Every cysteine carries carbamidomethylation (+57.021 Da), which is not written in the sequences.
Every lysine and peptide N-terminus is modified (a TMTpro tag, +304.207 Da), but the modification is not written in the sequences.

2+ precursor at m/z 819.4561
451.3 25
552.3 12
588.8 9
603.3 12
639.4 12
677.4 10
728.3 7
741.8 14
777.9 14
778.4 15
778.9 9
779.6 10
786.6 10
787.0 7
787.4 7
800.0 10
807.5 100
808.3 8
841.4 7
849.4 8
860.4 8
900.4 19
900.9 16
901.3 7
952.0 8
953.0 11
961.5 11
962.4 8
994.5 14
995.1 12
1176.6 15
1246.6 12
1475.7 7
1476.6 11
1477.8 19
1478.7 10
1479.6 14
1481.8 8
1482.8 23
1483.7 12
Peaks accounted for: y7 (860.4) | y8 (961.5) | y10 (1246.6) | b3 (677.4) | b4 (778.4) | b5 (849.4)
Assignment: SWVTALQLMER (strong, 90%)
Molecular formula: C67[13C]7H121N17[15N]2O20S; Precursor error: +2.7 ppm; Explained intensity: 12%; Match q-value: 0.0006; Protein: Alpha-mannosidase 2C1 (MAN2C1, I0FGW0); Protein's organism: Macaca mulatta; Order taken from the database: W2-V3, L6-R11

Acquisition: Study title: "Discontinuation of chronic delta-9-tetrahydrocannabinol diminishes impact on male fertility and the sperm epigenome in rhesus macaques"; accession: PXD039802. The sample derives from Macaca mulatta. Recorded for this sample: run type: fraction series; material: seminal fluid; mixed conditions: pre-THC, moderate THC, heavy THC and post-discontinuation samples plus pooled reference. Protein digestion was performed with trypsin. Measured on Orbitrap Fusion. Fragment m/z values are accurate only to about 0.5.